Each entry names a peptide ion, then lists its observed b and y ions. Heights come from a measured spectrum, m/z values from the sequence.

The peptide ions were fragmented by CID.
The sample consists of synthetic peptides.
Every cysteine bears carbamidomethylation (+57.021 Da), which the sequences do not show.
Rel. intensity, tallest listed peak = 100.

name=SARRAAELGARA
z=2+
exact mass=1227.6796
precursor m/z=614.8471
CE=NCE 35
m/z,int [%],assignment
315.178,3,b3
371.701,1,b7(2+)
456.754,1,b9(2+)
457.762,6,y9(2+)
471.279,3,b4
487.299,16,y5
492.273,2,b10(2+)
535.812,4,y10(2+)
542.316,1,b5
570.323,100,b11(2+)
571.331,63,y11(2+)
687.378,2,y7
742.395,9,b7
758.416,7,y8
914.517,5,y9
983.538,1,b10

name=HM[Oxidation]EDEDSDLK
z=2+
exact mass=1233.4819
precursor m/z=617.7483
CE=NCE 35
m/z,int [%],assignment
260.197,96,y2
285.102,30,b2
329.611,11,b5(2+)
387.124,7,b6(2+)
462.256,81,y4
475.701,11,y8(2+)
529.171,22,b4
549.219,44,y9(2+)
577.283,44,y5
658.214,15,b5
706.325,37,y6
773.241,74,b6
821.352,11,y7
860.273,15,b7
950.395,100,y8
975.300,96,b8
1088.384,30,b9
1097.430,63,y9

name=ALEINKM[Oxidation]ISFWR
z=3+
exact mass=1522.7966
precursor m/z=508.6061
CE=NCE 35
m/z,int [%],assignment
175.119,4,y1
185.128,19,b2
254.637,1,y3(2+)
298.153,2,y4(2+)
314.171,10,b3
354.695,1,y5(2+)
361.198,6,y2
408.718,7,b7(2+)
427.255,9,b4
428.213,14,y6(2+)
465.260,16,b8(2+)
492.260,4,y7(2+)
549.282,16,y8(2+)
582.310,2,b10(2+)
595.299,34,y4
605.824,26,y9(2+)
669.393,7,b6
670.345,100,y10(2+)
708.383,9,y5
726.887,3,y11(2+)
816.428,4,b7
855.418,2,y6

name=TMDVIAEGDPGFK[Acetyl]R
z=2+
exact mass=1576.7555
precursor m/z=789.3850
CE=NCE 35
m/z,int [%],assignment
345.224,5,y2
348.122,8,b3
447.191,11,b4
492.293,2,y3
549.314,3,y4
560.275,15,b5
566.293,1,y10(2+)
615.828,1,y11(2+)
631.312,10,b6
646.367,100,y5
673.341,4,y12(2+)
760.355,25,b7
761.394,22,y6
817.376,8,b8
818.416,53,y7
932.403,54,b9
947.458,32,y8
1018.495,57,y9
1086.477,2,b11
1131.579,21,y10
1230.648,2,y11
1233.546,7,b12
1345.675,2,y12
1403.651,6,b13

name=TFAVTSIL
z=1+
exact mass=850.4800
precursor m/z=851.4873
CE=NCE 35
m/z,int [%],assignment
419.229,7,b4
433.266,7,y4
520.277,9,b5
532.334,7,y5
603.371,9,y6
607.309,18,b6
720.393,100,b7
750.440,4,y7

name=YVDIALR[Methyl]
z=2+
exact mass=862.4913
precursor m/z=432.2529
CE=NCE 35
m/z,int [%],assignment
189.135,2,y1
263.139,37,b2
302.219,4,y2
373.256,15,y3
378.166,8,b3
486.340,7,y4
491.250,6,b4
562.287,3,b5
601.367,100,y5
675.371,1,b6
700.435,2,y6

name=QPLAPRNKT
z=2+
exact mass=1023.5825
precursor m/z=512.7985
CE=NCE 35
m/z,int [%],assignment
226.119,3,b2
248.160,7,y2
308.182,3,y5(2+)
332.200,1,b6(2+)
339.203,7,b3
343.701,19,y6(2+)
362.203,3,y3
389.222,2,b7(2+)
400.243,25,y7(2+)
410.240,12,b4
448.769,10,y8(2+)
453.269,56,b8(2+)
518.305,3,y4
615.357,100,y5
663.394,2,b6
686.394,14,y6
777.437,10,b7
799.478,25,y7
905.532,3,b8

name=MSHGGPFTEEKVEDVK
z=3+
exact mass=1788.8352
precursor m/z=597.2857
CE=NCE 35
m/z,int [%],assignment
246.181,17,y2
356.139,1,b3
423.732,1,y7(2+)
472.700,2,b9(2+)
488.253,1,y8(2+)
537.221,1,b10(2+)
538.777,2,y9(2+)
567.234,1,b6
589.319,10,y5
650.803,3,b12(2+)
660.838,1,y11(2+)
689.348,3,y12(2+)
714.303,2,b7
715.324,3,b13(2+)
717.859,14,y13(2+)
772.838,100,b14(2+)
786.389,5,y14(2+)
822.372,4,b15(2+)
829.905,2,y15(2+)
944.393,2,b9
1073.436,2,b10

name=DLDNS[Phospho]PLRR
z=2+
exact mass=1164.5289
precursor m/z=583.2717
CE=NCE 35
m/z,int [%],assignment
175.119,12,y1
229.118,3,b2
271.182,8,y4(2+)
331.220,6,y2
344.145,4,b3
354.681,8,y5(2+)
411.703,48,y6(2+)
444.304,1,y3
458.188,4,b4
469.216,28,y7(2+)
525.758,100,y8(2+)
541.357,45,y4
625.187,1,b5
708.355,8,y5
822.398,3,y6
835.323,1,b7
937.425,1,y7
991.424,14,b8

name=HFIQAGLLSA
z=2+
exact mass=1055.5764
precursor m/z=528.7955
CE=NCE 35
m/z,int [%],assignment
177.087,15,y2
285.135,4,b2
290.171,12,y3
327.672,1,b6(2+)
384.214,10,b7(2+)
398.219,5,b3
403.255,1,y4
440.756,61,b8(2+)
460.277,3,y5
484.272,100,b9(2+)
597.314,3,b5
654.336,3,b6
659.372,2,y7
767.420,32,b7
880.504,50,b8

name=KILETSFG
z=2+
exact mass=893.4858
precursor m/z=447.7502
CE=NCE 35
m/z,int [%],assignment
223.108,53,y2
242.186,11,b2
310.140,27,y3
355.270,56,b3
410.234,35,b7(2+)
411.187,100,y4
484.313,97,b4
540.230,55,y5
585.361,45,b5
653.314,26,y6
672.393,97,b6
819.461,19,b7

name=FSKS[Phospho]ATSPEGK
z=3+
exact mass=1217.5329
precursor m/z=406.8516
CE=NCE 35
m/z,int [%],assignment
147.113,2,y1
204.134,10,y2
215.618,17,y4(2+)
235.108,10,b2
259.134,9,y5(2+)
265.604,1,b4(2+)
301.123,13,b5(2+)
309.658,10,y6(2+)
333.177,3,y3
345.177,2,y7(2+)
351.647,5,b6(2+)
363.203,8,b3
395.163,100,b7(2+)
428.676,1,y8(2+)
430.230,32,y4
443.689,4,b8(2+)
492.724,11,y9(2+)
508.210,7,b9(2+)
517.262,15,y5
530.201,6,b4
536.240,22,y10(2+)
601.238,2,b5
618.309,5,y6
702.286,2,b6

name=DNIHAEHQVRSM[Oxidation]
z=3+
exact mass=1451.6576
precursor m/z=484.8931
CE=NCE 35
m/z,int [%],assignment
230.077,16,b2
318.660,4,y5(2+)
343.161,2,b3
387.190,10,y6(2+)
409.186,21,y3
451.711,7,y7(2+)
473.212,23,b8(2+)
508.255,16,y4
551.257,2,b5
555.759,100,y9(2+)
600.797,2,b10(2+)
612.301,32,y10(2+)
636.313,14,y5
680.300,2,b6
773.372,1,y6
817.359,5,b7